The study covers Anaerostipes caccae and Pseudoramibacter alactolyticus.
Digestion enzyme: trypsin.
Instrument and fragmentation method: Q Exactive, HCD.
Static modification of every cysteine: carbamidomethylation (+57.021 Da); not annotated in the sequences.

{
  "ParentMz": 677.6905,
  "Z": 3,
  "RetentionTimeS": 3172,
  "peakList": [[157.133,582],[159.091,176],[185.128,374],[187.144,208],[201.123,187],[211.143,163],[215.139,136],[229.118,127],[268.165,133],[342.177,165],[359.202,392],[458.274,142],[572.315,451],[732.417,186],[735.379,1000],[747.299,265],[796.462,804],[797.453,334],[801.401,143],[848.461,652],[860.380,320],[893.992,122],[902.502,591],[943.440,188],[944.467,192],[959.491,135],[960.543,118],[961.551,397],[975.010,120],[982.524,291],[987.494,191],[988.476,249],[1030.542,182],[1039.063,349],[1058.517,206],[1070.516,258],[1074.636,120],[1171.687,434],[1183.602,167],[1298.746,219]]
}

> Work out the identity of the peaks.
359.20 y3 +PSR; 458.27 y4 +V; 572.32 y5 +N; 735.38 y6 +Y; 848.46 y7 +I; 961.55 y8 +I; 1074.64 y9 +L; 1171.69 y10 +P; 185.13 b2 +AI; 747.30 b7; 860.38 b8 +L; 1070.52 b10 +PL; 1183.60 b11 +I; 342.18 y3-NH3; 157.13 a2; 211.14 LP internal

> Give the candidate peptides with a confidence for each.
AIADSCELPLIIYNVPSR
Estimated probability: 99%

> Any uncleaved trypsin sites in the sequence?
There are none.

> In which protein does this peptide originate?
4-hydroxy-tetrahydrodipicolinate synthase (dapA, E6MK28, Pseudoramibacter alactolyticus), residues 124 to 141.

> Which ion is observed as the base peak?
m/z 735.379 represents y6, namely the last 6 residues (YNVPSR), charge 1+.